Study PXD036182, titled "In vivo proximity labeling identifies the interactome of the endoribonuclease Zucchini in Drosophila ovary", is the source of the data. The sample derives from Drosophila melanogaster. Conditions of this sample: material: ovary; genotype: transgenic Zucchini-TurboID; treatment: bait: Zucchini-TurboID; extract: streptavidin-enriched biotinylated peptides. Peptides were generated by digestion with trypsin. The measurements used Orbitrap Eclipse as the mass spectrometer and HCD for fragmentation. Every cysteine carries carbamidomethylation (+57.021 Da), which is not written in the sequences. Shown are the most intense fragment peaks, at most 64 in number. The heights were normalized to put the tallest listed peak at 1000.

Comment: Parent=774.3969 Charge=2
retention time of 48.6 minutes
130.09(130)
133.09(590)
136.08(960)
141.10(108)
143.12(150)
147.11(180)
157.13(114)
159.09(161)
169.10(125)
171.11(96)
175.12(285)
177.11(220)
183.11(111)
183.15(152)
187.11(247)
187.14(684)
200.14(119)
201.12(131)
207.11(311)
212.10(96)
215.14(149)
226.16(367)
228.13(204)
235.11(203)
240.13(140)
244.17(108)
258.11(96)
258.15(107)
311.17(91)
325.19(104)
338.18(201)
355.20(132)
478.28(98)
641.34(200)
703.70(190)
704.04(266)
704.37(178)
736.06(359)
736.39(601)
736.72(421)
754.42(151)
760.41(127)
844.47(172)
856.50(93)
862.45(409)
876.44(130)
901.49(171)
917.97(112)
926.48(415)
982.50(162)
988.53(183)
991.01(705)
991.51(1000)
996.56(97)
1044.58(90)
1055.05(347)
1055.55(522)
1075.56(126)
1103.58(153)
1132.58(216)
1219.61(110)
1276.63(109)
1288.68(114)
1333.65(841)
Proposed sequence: TIGGSGSSFIYGFVR (very strong, 99%)
Modifications: none
Elemental formula: C71H106N18O21
Theoretical neutral mass: 1546.7780 Da
Matched intensity: 30%
Bond coverage: 11 of 14
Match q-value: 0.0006
Precursor neutral mass: 1546.779 Da
Order not fixed by the main ion series: T1-I2, G12-V14
Peak annotations: imm Y at 136.08, y1 at 175.12, a2 at 187.14, b2 at 215.14, int. IGG at 228.13, a3 at 244.17, b4-H2O at 311.17, y4 at 478.28, y5 at 641.34, y6 at 754.42, y7 at 901.49, y8 at 988.53, y9 at 1075.56, y10 at 1132.58, y11 at 1219.61, y12 at 1276.63, y13 at 1333.65